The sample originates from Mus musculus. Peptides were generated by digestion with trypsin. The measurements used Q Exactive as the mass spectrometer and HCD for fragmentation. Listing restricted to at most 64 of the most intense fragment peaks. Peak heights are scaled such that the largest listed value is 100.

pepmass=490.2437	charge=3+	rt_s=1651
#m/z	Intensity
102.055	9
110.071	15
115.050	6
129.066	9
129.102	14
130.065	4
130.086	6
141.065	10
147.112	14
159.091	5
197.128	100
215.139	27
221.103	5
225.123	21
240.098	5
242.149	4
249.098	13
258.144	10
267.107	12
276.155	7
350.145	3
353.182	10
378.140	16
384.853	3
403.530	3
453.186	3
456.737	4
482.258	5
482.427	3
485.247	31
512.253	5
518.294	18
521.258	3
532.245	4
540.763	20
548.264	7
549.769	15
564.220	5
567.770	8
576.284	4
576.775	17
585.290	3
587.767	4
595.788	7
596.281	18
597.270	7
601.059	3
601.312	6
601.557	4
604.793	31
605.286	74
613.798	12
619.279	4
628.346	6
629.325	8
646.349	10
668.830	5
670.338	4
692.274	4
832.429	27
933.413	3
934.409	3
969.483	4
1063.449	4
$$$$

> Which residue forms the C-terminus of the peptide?
K (lysine).

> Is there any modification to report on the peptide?
Yes - a diglycine remnant of ubiquitin on K8.

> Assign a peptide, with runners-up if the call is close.
ELQEHWQK[GG]EK, secure, 99%

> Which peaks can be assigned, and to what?
147.112 (y1) | 276.155 (y2) | 518.294 (y3) | 646.349 (y4) | 832.429 (y5) | 969.483 (y6) | 485.247 (y6^2+) | 549.769 (y7^2+) | 613.798 (y8^2+) | 670.338 (y9^2+) | 129.102 (y1-18) | 130.086 (y1-17) | 258.144 (y2-18) | 628.346 (y4-18) | 629.325 (y4-17) | 540.763 (y7-18^2+) | 604.793 (y8-18^2+) | 605.286 (y8-17^2+) | 225.123 (b2-18) | 353.182 (b3-18) | 619.279 (b5-18) | 933.413 (b7-18) | 934.409 (b7-17) | 102.055 (a1) | 215.139 (a2) | 242.149 (internal LQ) | 249.098 (internal EH-18) | 267.107 (internal EH) | 453.186 (internal EHW) | 110.071 (imm. H) | 159.091 (imm. W)

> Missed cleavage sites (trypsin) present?
Missed cleavages: none.

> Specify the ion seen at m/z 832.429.
The peak at m/z 832.429 is the ion y5, which here means the last 5 residues (WQKEK), charge 1+.